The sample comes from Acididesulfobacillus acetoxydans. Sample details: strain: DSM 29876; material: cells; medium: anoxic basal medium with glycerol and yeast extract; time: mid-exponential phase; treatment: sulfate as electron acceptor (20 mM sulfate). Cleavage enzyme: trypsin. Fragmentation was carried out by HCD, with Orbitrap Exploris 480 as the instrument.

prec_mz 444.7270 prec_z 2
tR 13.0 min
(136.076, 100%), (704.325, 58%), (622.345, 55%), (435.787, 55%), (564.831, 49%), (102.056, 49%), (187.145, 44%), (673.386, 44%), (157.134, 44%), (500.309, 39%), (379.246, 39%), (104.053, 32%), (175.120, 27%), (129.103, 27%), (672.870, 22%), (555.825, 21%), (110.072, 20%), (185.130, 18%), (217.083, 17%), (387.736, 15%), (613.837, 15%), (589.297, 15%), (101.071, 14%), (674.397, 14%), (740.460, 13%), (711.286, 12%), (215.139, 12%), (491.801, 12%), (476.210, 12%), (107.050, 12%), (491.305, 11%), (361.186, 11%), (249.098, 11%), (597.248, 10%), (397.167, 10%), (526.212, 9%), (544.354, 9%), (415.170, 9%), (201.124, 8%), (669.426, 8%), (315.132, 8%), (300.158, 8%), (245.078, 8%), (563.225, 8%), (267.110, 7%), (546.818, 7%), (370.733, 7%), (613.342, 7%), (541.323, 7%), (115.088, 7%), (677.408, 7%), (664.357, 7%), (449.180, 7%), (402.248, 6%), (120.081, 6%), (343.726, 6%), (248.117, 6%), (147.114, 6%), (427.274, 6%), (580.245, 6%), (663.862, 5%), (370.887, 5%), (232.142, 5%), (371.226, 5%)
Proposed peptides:
1. ALDIDEGR (confidence 0.99)
Modifications: none
Elemental formula: C36H61N11O15
Calculated mass: 887.4349 Da
Matched intensity: 21%
Cleavages seen: 6 of 7
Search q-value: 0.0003
Order not shown by the fragments: A1-L2
Peak annotations: y1 (175.120), y2 (232.142), y3 (361.186), y4 (476.210), y5 (589.297), y6 (704.325), b2 (185.130), b3 (300.158), a2 (157.134), imm(E) (102.056)
Probably co-isolated: MQHEANYTDEELAKRNLR, charge 5, m/z 444.42; its peaks: b3 (397.167), y3 (402.248), b4 (526.212), b5 (597.248)